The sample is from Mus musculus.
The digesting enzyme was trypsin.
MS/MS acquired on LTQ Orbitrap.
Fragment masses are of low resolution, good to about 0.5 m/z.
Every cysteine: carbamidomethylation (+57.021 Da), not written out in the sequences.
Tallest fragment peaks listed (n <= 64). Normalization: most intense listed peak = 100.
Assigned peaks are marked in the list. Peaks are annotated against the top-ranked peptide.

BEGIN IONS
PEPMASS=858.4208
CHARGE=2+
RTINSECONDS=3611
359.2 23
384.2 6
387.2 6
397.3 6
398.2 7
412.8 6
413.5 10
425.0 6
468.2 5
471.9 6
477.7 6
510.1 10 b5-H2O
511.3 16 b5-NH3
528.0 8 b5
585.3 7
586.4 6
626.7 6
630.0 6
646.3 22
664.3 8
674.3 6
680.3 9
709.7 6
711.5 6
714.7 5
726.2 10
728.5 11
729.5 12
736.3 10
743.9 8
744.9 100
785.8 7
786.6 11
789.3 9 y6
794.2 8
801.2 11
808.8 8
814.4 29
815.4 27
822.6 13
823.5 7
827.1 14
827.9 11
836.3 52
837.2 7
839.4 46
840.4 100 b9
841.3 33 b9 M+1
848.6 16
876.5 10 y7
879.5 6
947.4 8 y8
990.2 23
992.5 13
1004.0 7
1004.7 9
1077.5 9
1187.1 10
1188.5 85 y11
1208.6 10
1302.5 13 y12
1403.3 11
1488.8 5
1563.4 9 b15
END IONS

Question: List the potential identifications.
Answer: AQITNPSGASTECFVK(+6) - high, 99%

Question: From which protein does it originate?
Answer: Filamin-B (Flnb, Q80X90), residues 1268 to 1283.